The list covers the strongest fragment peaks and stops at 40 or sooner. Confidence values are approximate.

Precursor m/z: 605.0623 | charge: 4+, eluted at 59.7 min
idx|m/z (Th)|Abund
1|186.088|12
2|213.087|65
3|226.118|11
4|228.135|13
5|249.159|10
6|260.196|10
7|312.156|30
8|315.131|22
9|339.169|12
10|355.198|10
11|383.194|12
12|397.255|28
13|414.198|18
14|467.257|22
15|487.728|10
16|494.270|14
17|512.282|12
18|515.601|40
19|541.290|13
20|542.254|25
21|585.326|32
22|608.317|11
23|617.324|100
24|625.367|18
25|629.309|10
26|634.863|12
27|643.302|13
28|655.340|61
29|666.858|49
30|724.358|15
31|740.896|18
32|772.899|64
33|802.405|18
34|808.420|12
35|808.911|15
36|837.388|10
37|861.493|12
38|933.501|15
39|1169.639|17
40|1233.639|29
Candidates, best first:
1. GGAEVQIFAPDVPQM(ox)HVIDHIK | 99%
Formula: C108H169N29O32S; Error: -0.3 ppm; Explained intensity: 83%; Cleavages seen: 14 of 21; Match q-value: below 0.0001; Observed mass: 2416.220 Da; Order not fixed by the main ion series: G1-A3, P10-D11, P13-M15, H16-V17, I21-K22
Marked peaks: 186.088 b(3), 213.087 int. PD, 226.118 int. PQ, 228.135 int. VQ, 260.196 y(2), 312.156 int. PDV, 315.131 b(4), 383.194 int. APDV, 397.255 y(3), 414.198 b(5), 494.270 y(4)-H2O, 512.282 y(4), 515.601 y(13)+++, 542.254 b(6), 585.326 y(10)-CH4SO++, 608.317 y(10)-H2O++, 617.324 y(10)++, 625.367 y(5), 634.863 y(11)-CH4SO++, 655.340 b(7), 666.858 y(11)++, 740.896 y(13)-CH4SO++, 772.899 y(13)++, 802.405 b(8), 808.420 y(14)++, 861.493 y(7), 1169.639 y(10)-CH4SO, 1233.639 y(10)

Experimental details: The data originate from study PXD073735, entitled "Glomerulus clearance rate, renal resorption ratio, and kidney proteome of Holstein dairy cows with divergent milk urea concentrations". The sample was taken from Bos taurus. Sample conditions: strain: German Holstein; material: kidney cortex and medulla; medium: total mixed ration, 15% crude protein. Digestion enzyme: trypsin. Instrument = Q Exactive HF.